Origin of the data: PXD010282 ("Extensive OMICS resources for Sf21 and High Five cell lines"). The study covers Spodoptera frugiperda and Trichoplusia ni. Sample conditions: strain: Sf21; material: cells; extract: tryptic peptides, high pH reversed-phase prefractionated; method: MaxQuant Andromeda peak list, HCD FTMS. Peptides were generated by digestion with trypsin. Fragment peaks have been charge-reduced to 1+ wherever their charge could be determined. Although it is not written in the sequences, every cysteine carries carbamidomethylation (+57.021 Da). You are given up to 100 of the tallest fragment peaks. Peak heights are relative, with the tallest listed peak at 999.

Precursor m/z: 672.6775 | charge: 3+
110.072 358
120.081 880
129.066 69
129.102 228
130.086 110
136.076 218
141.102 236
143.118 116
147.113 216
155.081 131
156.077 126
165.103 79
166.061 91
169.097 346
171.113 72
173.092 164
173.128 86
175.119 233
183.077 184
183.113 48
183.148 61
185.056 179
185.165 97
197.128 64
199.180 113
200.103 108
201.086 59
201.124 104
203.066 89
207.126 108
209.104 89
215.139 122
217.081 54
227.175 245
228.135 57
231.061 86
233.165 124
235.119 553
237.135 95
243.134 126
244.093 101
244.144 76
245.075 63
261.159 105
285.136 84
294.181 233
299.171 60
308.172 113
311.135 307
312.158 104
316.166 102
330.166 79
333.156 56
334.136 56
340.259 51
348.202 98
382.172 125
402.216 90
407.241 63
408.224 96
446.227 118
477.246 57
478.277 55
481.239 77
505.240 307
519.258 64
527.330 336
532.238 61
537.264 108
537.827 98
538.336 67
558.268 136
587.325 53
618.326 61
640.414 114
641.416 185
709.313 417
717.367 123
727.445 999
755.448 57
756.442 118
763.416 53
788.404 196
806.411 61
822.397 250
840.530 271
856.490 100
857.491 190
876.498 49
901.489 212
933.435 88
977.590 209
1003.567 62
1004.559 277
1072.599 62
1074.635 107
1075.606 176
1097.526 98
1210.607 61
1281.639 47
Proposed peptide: EAQAVVHALFQLGDENFK (confidence 99%)
Modified residues: none; Chemical formula: C91H138N24O28; Precursor error: -0.3 ppm; Backbone bonds with an ion: 10 of 17; Precursor neutral mass: 2015.011 Da; Residues the ladder does not order: E1-A2, Q3-H7, F10-Q11, G13-D14
Assigned peaks: 120.08 immonium F, 709.31 y6, 110.07 immonium H, 311.14 b3-H2O, 822.40 y7, 294.18 y2, 129.10 y1-H2O, 147.11 y1, 901.49 b9-H2O, 788.40 b8-H2O, 183.08 b2-H2O, 173.09 a2, 382.17 b4-H2O, 717.37 b7-H2O, 308.17 int VHA, 130.09 y1-NH3, 537.26 y4, 1097.53 y9, 408.22 y3, 933.44 y8-NH3, 481.24 b5-H2O, 519.26 y4-H2O, 407.24 int AVVH, 806.41 b8, 1210.61 y10, 299.17 int QAV, 201.09 b2, 1281.64 y11